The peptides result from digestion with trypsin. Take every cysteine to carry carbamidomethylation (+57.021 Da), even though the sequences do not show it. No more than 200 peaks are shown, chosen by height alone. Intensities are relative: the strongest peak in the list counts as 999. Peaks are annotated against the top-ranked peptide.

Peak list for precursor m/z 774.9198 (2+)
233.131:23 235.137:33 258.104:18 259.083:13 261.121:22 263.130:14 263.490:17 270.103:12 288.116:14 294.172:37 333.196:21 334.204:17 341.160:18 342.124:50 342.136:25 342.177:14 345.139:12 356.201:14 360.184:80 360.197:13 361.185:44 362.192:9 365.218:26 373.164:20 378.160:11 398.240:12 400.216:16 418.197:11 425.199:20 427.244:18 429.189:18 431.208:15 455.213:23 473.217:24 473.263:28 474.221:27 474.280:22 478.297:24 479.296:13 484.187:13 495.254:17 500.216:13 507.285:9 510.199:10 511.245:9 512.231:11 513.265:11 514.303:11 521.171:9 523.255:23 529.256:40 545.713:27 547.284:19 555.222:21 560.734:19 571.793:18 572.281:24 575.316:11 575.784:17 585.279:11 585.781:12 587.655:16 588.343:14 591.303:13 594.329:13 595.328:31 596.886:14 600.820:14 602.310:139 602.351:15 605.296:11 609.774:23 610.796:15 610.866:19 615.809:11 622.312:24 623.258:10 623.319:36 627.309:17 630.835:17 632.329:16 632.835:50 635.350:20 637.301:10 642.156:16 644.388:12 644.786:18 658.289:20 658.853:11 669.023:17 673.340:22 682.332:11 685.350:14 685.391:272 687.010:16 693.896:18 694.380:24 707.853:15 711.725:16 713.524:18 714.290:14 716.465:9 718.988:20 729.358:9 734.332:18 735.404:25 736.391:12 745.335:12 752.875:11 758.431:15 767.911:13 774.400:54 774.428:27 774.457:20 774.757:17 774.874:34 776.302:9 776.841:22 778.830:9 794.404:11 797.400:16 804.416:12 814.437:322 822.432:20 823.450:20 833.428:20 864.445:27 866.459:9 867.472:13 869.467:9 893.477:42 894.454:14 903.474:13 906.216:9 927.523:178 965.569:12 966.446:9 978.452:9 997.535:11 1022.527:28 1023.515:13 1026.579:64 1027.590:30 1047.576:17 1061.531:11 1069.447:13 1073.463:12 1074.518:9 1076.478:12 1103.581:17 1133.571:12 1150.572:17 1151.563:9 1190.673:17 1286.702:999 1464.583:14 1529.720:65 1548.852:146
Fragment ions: y_6 588.343, y_7 +P 685.391, y_8 +E 814.437, y_9 +I 927.523, y_10 +V 1026.579, y_11++ +Y 595.328, y_12 +P 1286.702, b_3 +YVP 360.197, b_4 +Y 523.255, b_5 +V 622.312, b_6 +I 735.404, b_7 +E 864.445, b_10 +PAA 1103.581, y_8-NH3 797.400, y_12-NH3++ 635.350, b_3-H2O 342.177, a_4 495.254, a_5 594.329, int(PY) 261.121, y_10 isotope 1027.590
Best hit: YVPYVIEPAAGLTR (99%)
Mods: none; Precursor error: -6.3 ppm; Matched intensity: 44%; Neutral mass: 1547.825 Da
Probably mixed in: ESALQEAQDTLAFK [z=2] - b_3 288.116, y_3 365.218, y_4 478.297, b_5 529.256, y_7 822.432, b_10 1073.463, y_10 1150.572